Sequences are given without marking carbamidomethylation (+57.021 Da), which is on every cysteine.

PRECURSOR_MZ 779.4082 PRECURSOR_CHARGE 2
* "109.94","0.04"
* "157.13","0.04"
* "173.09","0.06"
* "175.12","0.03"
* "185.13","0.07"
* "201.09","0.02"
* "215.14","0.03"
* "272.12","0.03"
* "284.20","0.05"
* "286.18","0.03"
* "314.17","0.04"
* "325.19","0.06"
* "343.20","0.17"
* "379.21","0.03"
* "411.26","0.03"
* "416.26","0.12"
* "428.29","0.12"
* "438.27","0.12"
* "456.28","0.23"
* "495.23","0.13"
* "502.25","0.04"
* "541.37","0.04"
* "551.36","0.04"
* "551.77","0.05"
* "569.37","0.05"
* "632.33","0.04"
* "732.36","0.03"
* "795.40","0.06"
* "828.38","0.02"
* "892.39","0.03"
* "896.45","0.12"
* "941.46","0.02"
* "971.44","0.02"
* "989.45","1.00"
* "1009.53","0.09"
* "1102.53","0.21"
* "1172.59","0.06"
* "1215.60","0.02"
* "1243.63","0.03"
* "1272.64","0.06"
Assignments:
- AL-CO internal, 157.13
- b2, 173.09
- y1, 175.12
- AL internal, 185.13
- LGI internal, 284.20
- b3, 286.18
- b4-H2O, 325.19
- b4, 343.20
- y4, 416.26
- a5, 428.29
- b5-H2O, 438.27
- b5, 456.28
- y10(2+), 495.23
- a6, 541.37
- b6-H2O, 551.36
- y11(2+), 551.77
- b6, 569.37
- y8, 732.36
- y9, 892.39
- y10-H2O, 971.44
- y10, 989.45
- y11, 1102.53
- y12, 1215.60
- y13, 1272.64
Proposed peptide: TALGIIPCGSGN[Deamidated]GLAR
Certainty: 0.95
Chemical formula: C65H112N20O22S; Calculated monoisotopic mass: 1556.7981 Da; Precursor error: +2.4 ppm; Backbone bonds with an ion: 9 of 15; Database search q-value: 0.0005; Observed mass: 1556.802 Da; Residues the ladder does not order: T1-A2, G9-N12, G13-A15

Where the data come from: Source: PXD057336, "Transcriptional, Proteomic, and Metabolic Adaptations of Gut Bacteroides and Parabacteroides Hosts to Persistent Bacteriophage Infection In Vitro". enzyme=trypsin. Instrument used: Orbitrap Exploris 480. Fragmentation used: HCD.